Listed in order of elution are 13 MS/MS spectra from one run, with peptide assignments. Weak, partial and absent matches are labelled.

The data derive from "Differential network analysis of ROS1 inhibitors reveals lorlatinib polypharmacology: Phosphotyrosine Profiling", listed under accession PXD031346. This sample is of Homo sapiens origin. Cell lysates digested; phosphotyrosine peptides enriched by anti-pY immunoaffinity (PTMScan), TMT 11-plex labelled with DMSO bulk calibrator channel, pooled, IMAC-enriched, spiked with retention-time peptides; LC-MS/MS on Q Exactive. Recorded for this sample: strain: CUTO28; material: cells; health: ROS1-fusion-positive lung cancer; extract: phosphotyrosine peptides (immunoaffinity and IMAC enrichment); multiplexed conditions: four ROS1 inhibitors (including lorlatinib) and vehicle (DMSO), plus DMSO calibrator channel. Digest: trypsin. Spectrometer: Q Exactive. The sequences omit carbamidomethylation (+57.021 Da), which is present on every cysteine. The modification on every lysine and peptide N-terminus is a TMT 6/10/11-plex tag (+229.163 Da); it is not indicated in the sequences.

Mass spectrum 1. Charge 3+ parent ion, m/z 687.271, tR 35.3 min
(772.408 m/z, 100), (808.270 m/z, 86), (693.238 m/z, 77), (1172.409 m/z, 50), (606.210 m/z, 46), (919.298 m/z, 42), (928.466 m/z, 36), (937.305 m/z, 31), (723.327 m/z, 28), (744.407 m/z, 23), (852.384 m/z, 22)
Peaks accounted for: 606.210 [y4] | 693.238 [y5] | 808.270 [y6] | 937.305 [y7] | 723.327 [b5] | 852.384 [b6] | 919.298 [y7-H2O] | 928.466 [b8-H3PO4]
Proposed peptide: ASS[+79.9663]PAESSPEDSGY[+79.9663]MR
P(correct): 0.65
Next best: AS[+79.9663]SPAESSPEDSGY[+79.9663]MR [0.15]; ASSPAESS[+79.9663]PEDSGY[+79.9663]MR [0.10]
Localization is not certain.

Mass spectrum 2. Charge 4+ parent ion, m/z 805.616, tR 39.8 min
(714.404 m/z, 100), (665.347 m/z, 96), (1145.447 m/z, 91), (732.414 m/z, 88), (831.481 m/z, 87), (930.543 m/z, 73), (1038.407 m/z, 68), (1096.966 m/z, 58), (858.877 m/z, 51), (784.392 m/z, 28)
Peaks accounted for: 665.347 [y5] | 858.877 [y13 2+] | 1145.447 [y17 2+] | 732.414 [b5] | 831.481 [b6] | 930.543 [b7] | 714.404 [b5-H2O]
Proposed peptide: QSSVTVVSQY[+79.9663]DNLEDY[+79.9663]HSLPQHQR
P(correct): 0.60
Next best: none

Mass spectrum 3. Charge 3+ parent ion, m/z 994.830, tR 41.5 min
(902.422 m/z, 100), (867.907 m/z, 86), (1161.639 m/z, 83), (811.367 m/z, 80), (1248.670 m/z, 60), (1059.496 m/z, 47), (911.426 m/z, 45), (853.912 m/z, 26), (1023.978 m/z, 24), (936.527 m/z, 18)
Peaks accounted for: 936.527 [y10] | 1161.639 [y13] | 1248.670 [y14] | 811.367 [b8 2+] | 867.907 [b9 2+] | 911.426 [b10 2+] | 1023.978 [b13 2+] | 1059.496 [b14 2+] | 902.422 [b10-H2O 2+]
Proposed peptide: MKDCEY[+79.9663]QQISPGAAPLPASPGAR
P(correct): 0.60
Next best: none

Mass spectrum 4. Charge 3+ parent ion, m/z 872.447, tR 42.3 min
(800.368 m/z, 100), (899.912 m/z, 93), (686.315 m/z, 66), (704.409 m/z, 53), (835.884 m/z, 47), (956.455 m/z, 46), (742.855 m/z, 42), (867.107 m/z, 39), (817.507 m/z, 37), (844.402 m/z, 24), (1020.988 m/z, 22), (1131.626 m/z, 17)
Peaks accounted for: 704.409 [y4] | 817.507 [y5] | 1131.626 [y8] | 686.315 [b9 2+] | 742.855 [b10 2+] | 800.368 [b11 2+] | 835.884 [b12 2+] | 899.912 [b13 2+] | 956.455 [b14 2+]
Proposed peptide: ARQY[+79.9663]TSPEEIDAQLQAEK
P(correct): 0.85
Next best: none
Calculated monoisotopic mass: 2614.3046 Da

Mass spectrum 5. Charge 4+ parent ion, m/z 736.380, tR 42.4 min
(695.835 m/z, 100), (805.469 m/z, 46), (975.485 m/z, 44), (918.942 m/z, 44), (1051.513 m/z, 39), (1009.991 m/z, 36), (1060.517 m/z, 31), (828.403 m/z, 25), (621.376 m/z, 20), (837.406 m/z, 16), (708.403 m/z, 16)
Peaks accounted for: 621.376 [y4] | 708.403 [y5] | 805.469 [y6] | 695.835 [b7 2+] | 837.406 [b10 2+] | 918.942 [b11 2+] | 975.485 [b12 2+] | 828.403 [b10-H2O 2+] | 1009.991 [b13-H2O 2+] | 1060.517 [b14-H2O 2+]
Proposed peptide: DTCY[+79.9663]SPKPSVYLSTPSSASK
P(correct): 0.90
Next best: none
Calculated monoisotopic mass: 2941.4753 Da

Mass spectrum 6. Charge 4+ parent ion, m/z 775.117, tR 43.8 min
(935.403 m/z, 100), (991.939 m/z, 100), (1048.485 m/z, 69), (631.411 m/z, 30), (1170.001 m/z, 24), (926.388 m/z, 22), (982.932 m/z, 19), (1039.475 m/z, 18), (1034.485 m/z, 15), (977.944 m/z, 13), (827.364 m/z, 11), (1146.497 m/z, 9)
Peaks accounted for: 1146.497 [b7] | 827.364 [b11 2+] | 935.403 [b13 2+] | 991.939 [b14 2+] | 1048.485 [b15 2+] | 1170.001 [b16 2+] | 926.388 [b13-H2O 2+] | 982.932 [b14-H2O 2+] | 1039.475 [b15-H2O 2+]
Proposed peptide: NTDY[+79.9663]TELHQQNTDLIY[+79.9663]QTGPK
P(correct): 0.85
Next best: none
Calculated monoisotopic mass: 3096.4248 Da

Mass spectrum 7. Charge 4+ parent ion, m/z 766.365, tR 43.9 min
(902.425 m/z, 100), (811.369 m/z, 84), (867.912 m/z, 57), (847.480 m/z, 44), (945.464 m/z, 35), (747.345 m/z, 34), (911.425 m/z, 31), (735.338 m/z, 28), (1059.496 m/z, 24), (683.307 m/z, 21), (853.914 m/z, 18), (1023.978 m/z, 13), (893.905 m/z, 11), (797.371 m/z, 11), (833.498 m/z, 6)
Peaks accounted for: 945.464 [y9] | 833.498 [b3] | 683.307 [b6 2+] | 747.345 [b7 2+] | 811.369 [b8 2+] | 867.912 [b9 2+] | 911.425 [b10 2+] | 1023.978 [b13 2+] | 1059.496 [b14 2+] | 847.480 [y9-H3PO4] | 902.425 [b10-H2O 2+]
Proposed peptide: MKDCEY[+79.9663]QQISPGAAPLPAS[+79.9663]PGAR
P(correct): 0.90
Next best: none
Calculated monoisotopic mass: 3061.4209 Da

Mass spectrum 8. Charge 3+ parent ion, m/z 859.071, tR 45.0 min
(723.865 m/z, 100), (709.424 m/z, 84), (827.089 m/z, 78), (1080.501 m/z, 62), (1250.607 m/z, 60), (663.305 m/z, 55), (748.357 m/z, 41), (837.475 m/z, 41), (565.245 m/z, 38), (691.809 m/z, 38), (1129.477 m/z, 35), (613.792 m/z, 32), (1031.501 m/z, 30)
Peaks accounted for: 837.475 [y5] | 1080.501 [y6] | 1250.607 [y8] | 723.865 [y10 2+] | 1129.477 [b8] | 565.245 [b8 2+] | 663.305 [b10 2+] | 691.809 [b11 2+] | 748.357 [b12 2+] | 1031.501 [b8-H3PO4]
Proposed peptide: RSDSAS[+79.9663]SEPVGIY[+79.9663]QGFEK
P(correct): 0.30
Next best: RSDS[+79.9663]ASSEPVGIY[+79.9663]QGFEK [0.25]; RS[+79.9663]DSASSEPVGIY[+79.9663]QGFEK [0.20]; RSDSASS[+79.9663]EPVGIY[+79.9663]QGFEK [0.10]
Localization is not certain.

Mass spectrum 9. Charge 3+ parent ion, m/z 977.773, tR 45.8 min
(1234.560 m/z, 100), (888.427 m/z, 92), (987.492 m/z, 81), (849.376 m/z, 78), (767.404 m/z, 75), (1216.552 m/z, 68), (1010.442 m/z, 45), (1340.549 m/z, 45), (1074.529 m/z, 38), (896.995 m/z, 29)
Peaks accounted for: 1340.549 [y9] | 849.376 [y12 2+] | 888.427 [b6] | 987.492 [b7] | 1074.529 [b8] | 1234.560 [b9] | 1216.552 [b9-H2O]
Proposed peptide: NSQEAEVSCPFIDNTY[+79.9663]SCSGK
P(correct): 0.90
Next best: none
Calculated monoisotopic mass: 2930.2869 Da

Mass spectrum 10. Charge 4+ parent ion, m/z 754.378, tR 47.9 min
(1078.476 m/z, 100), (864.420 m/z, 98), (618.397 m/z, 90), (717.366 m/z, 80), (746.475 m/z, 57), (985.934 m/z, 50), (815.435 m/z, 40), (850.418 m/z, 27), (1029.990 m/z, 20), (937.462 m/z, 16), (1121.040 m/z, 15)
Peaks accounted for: 618.397 [y3] | 864.420 [b14 2+] | 985.934 [b15 2+] | 1078.476 [b17 2+] | 717.366 [b12-H3PO4 2+] | 815.435 [b14-H3PO4 2+]
Proposed peptide: ATT[+79.9663]PPNQGRPDSPVY[+79.9663]ANLQELK
P(correct): 0.65
Next best: ATTPPNQGRPDS[+79.9663]PVY[+79.9663]ANLQELK [0.15]; AT[+79.9663]TPPNQGRPDSPVY[+79.9663]ANLQELK [0.10]
Localization is not certain.

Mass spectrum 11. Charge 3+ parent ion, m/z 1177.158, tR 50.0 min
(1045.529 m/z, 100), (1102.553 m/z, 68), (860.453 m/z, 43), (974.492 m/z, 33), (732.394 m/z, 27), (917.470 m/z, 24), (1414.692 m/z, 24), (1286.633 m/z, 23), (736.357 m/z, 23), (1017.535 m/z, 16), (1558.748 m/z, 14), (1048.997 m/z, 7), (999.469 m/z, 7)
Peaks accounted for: 732.394 [b5] | 860.453 [b6] | 917.470 [b7] | 974.492 [b8] | 1045.529 [b9] | 1102.553 [b10] | 1286.633 [b12] | 1414.692 [b13] | 1558.748 [b15] | 1017.535 [a9]
Proposed peptide: FPSGNQGGAGPSQGSGGGTGGS[+79.9663]VYTEDNDDDLYG
P(correct): 0.20
Next best: FPSGNQGGAGPSQGSGGGT[+79.9663]GGSVYTEDNDDDLYG [0.15]; FPSGNQGGAGPSQGSGGGTGGSVYT[+79.9663]EDNDDDLYG [0.15]; FPSGNQGGAGPSQGSGGGTGGSVYTEDNDDDLY[+79.9663]G [0.15]
Localization is not certain.

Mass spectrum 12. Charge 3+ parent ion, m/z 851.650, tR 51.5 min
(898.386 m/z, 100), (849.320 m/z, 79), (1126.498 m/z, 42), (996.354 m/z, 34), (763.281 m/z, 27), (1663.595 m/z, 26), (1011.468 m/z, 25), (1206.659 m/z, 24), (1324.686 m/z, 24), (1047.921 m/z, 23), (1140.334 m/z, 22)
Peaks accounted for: 849.320 [y7] | 996.354 [y8] | 898.386 [b6] | 1011.468 [b7] | 1126.498 [b8]
Proposed peptide: SMGYDDLDY[+79.9663]GMM[+15.9949]SDY[+79.9663]GTAR
P(correct): 0.90
Next best: none
Calculated monoisotopic mass: 2551.9187 Da

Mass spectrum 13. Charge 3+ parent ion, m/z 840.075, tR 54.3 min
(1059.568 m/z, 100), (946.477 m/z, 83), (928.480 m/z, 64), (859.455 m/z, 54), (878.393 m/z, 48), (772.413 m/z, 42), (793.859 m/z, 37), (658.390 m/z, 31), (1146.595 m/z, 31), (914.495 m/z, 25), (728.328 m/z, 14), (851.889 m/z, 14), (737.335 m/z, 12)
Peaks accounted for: 914.495 [y10] | 772.413 [b7] | 859.455 [b8] | 946.477 [b9] | 1059.568 [b10] | 1146.595 [b11] | 928.480 [b9-H2O]
Proposed peptide: VSAGNGGSSLSY[+79.9663]TNPAVAATSANL
P(correct): 0.65
Next best: VSAGNGGSSLSYT[+79.9663]NPAVAATSANL [0.20]
Localization is not certain.